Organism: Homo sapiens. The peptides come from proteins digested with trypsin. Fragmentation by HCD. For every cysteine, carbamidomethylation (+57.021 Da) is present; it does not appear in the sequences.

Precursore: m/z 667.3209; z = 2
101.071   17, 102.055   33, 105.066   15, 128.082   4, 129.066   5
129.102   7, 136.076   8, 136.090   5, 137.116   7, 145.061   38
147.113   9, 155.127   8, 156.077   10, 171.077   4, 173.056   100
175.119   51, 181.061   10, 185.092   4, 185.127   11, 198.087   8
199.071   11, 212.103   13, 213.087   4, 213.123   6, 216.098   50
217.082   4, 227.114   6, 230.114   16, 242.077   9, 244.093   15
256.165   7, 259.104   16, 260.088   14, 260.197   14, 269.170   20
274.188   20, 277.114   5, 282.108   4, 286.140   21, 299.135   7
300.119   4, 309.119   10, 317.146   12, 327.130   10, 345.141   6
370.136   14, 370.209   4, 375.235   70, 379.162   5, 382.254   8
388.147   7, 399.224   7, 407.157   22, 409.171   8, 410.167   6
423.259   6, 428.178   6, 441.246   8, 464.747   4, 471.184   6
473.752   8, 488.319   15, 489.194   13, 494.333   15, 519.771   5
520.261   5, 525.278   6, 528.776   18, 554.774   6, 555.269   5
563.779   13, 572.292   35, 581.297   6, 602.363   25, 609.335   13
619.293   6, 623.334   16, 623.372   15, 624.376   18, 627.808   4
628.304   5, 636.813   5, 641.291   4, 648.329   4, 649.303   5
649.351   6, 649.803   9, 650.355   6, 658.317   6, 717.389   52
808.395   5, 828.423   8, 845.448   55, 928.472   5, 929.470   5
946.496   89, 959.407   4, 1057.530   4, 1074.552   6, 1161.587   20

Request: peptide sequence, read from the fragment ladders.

Neutral precursor mass: 1332.627 Da, from m/z 667.3209 at charge 2+.

The y ladder begins at 19.018 (water plus a proton) and is read from the C-terminus:
y1 175.119: +156.101 = R
y2 274.188: +99.069 = V
y3 375.235: +101.047 = T
y4 488.319: +113.084 = L/I
y5 602.363: +114.044 = N
y6 717.389: +115.026 = D
y7 845.448: +128.059 = Q
y8 946.496: +101.048 = T
y9 1074.552: +128.056 = Q
y10 1161.587: +87.035 = S
Beyond the last y ion, up to the whole peptide (MH+): 172.05 = perhaps D + G (order unknown)

For the b series, read from the N-terminus and start from a proton (1.007):
b(n) 173.056: +172.049 = perhaps D + G (order unknown)
b(n) 260.088: +87.032 = S
b(n) 388.147: +128.059 = Q
b(n) 489.194: +101.047 = T
b(n) 959.407: +470.213 = an unread stretch
Remainder from the last b ion to MH+ minus water: 356.22 = an unread stretch

Partial sequence: [172.049 Da]SQTQDNLTVR. L = Leu or Ile.

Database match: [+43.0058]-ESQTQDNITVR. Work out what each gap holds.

- [+43.0058]-E: calculated 172.048, observed 172.049
Whole peptide: calculated 1332.627 Da, measured 1332.627.

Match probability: 0.99
Fragment ions:
y1 175.119
y2 274.188
y3 375.235
y4 488.319
y5 602.363
y6 717.389
y7 845.448
y8 946.496
y8 2+ 473.752
y9 1074.552
y10 1161.587
y10 2+ 581.297
b1 173.056
b2 260.088
b3 388.147
b4 489.194
b8 959.407
y7-NH3 828.423
y8-NH3 929.470
y8-H2O 2+ 464.747
y9-NH3 1057.530
y9-H2O 2+ 528.776
y10-H2O 2+ 572.292
b2-H2O 242.077
b3-H2O 370.136
b4-H2O 471.184
a1 145.061
precursor-H2O 2+ 658.317
int(SQ-H2O) 198.087
int(QT-H2O) 212.103
int(SQ) 216.098
int(QT) 230.114
int(QD) 244.093
int(SQT-H2O) 299.135
int(SQT) 317.146
int(TQD-H2O) 327.130
int(TQD) 345.141
imm(Q) 101.071
imm(E) 102.055